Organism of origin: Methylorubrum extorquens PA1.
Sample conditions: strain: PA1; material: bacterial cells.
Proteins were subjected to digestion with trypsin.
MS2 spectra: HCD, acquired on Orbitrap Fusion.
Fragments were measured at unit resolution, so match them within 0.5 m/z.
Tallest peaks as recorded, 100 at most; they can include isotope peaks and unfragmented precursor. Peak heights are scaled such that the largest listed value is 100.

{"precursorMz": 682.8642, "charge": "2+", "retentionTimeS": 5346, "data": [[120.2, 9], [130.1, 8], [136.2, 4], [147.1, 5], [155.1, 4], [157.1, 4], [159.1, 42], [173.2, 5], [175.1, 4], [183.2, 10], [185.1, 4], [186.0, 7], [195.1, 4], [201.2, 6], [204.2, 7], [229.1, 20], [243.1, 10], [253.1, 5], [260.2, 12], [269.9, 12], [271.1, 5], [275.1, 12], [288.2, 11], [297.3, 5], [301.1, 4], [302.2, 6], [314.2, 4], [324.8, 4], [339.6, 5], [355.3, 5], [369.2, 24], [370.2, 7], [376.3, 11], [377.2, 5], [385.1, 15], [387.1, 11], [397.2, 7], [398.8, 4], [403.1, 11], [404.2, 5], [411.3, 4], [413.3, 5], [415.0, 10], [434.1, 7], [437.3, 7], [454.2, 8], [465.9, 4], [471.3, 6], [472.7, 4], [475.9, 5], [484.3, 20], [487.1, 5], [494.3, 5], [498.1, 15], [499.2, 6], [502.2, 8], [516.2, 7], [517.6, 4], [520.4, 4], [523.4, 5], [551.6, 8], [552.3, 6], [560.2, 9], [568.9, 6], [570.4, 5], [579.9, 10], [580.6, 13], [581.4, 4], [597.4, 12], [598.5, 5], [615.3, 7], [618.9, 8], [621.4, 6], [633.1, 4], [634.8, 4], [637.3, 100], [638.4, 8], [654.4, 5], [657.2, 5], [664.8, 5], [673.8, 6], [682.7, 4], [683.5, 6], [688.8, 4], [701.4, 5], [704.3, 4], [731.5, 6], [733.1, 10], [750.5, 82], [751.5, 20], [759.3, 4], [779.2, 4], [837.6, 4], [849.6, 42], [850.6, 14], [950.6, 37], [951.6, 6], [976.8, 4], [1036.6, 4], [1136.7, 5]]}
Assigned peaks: y1 +K (147.1), y2 +G (204.2), y3 +A (275.1), y4 +T (376.3), y5 +F (523.4), y7 +GG (637.3), y8 +L (750.5), y9 +V (849.6), y10 +T (950.6), y11 +W (1136.7), b2 +ID (229.1), b3 +W (415.0), b4 +T (516.2), b5 +V (615.3), y1-NH3 (130.1), b3-H2O (397.2), b4-H2O (498.1), b5-H2O (597.4), a2 (201.2), a3 (387.1), immonium F (120.2), immonium W (159.1), b4-H2O 13C (499.2), b5-H2O 13C (598.5), y7 13C (638.4), y8 13C (751.5), y9 13C (850.6), y10 13C (951.6)
Best hit: IDWTVLGGFTAGK (99%)
Modifications: none | Calculated monoisotopic mass: 1363.7136 Da | Mass error: +0.2 ppm | Cleavages seen: 10 of 12 | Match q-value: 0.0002 | From protein: Probable cytosol aminopeptidase (pepA, A9VXD6) | Neutral mass: 1363.714 Da | Order taken from the database: I1-D2